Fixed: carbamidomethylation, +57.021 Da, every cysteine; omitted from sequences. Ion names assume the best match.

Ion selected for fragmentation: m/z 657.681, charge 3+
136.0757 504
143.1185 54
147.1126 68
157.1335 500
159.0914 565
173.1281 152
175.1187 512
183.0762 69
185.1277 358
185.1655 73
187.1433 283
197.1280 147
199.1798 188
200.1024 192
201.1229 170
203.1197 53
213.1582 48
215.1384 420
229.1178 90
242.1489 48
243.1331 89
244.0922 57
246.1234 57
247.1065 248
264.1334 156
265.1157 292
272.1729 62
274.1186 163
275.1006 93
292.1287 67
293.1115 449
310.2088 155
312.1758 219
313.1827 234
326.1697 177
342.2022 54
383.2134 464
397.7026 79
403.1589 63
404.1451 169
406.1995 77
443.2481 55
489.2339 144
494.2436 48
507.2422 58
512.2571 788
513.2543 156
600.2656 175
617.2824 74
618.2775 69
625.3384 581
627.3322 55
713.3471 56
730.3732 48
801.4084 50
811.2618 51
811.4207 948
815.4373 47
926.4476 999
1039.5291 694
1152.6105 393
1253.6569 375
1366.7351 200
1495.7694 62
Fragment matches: no assignments
Match: no confident match
Observed mass: 1970.021 Da

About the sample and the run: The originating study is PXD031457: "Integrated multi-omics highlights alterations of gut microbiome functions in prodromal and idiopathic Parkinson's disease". Digestion was done with trypsin. These spectra were measured on Q Exactive HF.